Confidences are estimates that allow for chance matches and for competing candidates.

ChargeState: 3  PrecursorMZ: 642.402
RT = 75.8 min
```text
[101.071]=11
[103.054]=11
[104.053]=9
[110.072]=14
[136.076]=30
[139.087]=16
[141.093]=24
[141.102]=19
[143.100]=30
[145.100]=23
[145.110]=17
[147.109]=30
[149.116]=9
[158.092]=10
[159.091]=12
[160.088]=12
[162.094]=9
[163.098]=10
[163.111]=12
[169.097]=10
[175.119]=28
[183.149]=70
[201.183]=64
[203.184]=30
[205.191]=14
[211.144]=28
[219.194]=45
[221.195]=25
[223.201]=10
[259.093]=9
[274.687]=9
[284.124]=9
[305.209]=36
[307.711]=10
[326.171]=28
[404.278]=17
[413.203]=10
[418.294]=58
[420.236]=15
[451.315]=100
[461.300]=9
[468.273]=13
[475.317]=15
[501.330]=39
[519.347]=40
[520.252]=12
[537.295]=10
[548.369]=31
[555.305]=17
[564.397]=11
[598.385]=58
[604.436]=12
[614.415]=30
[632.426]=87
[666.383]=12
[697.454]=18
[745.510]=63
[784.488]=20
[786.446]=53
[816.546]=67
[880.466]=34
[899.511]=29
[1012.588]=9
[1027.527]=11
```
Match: [iTRAQ8plex]-LTLLAPLN[Deamidated]SVFK[iTRAQ8plex] - 99%
Molecular formula: C77[13C]14H153N19[15N]2O23
Monoisotopic mass: 1924.1859 Da
Share of listed intensity explained: 41%
Bonds covered: 11 of 11
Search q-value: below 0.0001
Species: Homo sapiens
Precursor neutral mass: 1924.184 Da
Residues the ladder does not order: none
Fragment annotation: {"y1": 451.315, "y2": 598.385, "y3": 697.454, "y4": 784.488, "y5": 899.511, "y6": 1012.588, "b1": 418.294, "b2": 519.347, "b3": 632.426, "b4": 745.510, "b5": 816.546, "b2-H2O": 501.330, "b3-H2O": 614.415, "a3": 604.436, "int PLN[Deamidated]": 326.171, "int PLN[Deamidated]S": 413.203}

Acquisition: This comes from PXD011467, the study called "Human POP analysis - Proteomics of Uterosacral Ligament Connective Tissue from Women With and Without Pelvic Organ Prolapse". Biological source: Homo sapiens. Conditions of this sample: material: uterosacral ligament connective tissue. Proteins were proteolysed with trypsin. What were the spectra measured on? Q Exactive.